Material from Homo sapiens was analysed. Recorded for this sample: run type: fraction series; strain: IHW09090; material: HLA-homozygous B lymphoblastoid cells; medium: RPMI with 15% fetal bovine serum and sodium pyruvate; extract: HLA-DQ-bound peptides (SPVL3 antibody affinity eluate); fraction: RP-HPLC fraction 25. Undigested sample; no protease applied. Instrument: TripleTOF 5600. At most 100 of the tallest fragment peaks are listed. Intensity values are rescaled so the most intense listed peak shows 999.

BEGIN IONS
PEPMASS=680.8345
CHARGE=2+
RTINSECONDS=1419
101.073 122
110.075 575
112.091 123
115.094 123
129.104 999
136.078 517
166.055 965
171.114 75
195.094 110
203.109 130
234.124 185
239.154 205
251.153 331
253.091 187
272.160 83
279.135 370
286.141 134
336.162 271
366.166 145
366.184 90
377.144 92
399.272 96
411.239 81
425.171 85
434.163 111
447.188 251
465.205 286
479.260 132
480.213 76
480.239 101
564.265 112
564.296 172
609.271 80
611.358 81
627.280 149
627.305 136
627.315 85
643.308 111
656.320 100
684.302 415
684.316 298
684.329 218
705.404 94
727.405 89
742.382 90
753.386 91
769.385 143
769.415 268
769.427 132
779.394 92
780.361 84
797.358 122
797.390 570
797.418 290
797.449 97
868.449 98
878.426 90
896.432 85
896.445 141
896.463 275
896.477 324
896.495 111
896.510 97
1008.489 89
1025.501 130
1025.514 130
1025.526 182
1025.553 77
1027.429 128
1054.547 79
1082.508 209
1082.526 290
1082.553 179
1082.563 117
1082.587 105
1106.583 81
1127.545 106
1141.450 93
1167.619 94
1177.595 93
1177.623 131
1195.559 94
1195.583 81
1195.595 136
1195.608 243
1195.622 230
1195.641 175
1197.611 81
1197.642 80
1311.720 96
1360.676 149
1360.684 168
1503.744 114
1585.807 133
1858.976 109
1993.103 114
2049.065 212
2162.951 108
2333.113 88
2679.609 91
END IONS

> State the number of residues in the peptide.
Peptide length = 12 residues.

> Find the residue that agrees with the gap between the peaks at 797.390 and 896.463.
The distance between the peaks is 99.073, which fits the residue mass of valine (V), 99.068.

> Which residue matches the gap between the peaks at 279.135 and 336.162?
Subtraction gives 57.027, which matches the residue mass of glycine (G) (57.021).

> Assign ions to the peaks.
ion	m/z
y1	166.055
y2	279.135
y3	336.162
y4	465.205
y5	564.265
b2	251.153
b3	366.184
b4	480.213
b5	627.280
b6	684.316
b7	797.390
b8	896.463
b9	1025.501
b10	1082.526
b11	1195.608
y3-CH4SO	272.160
y4-H2O	447.188
b5-H2O	609.271
b7-H2O	779.394
b7-NH3	780.361
b8-H2O	878.426
b9-NH3	1008.489
b11-H2O	1177.595
a6	656.320
a11	1167.619
int(VEG)	286.141
int(DNF)	377.144
int(DNFG)	434.163

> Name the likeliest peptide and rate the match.
IHDNFGIVEGLM[Oxidation]
Conf.: confident, 99%
Close rivals: nothing close

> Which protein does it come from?
Glyceraldehyde-3-phosphate dehydrogenase (GAPDH, P04406), residues 164 to 175.

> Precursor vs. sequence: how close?
+3.8 ppm, based on a calculated m/z of 680.8319.

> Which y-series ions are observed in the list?
y1, y2, y3, y4 and y5.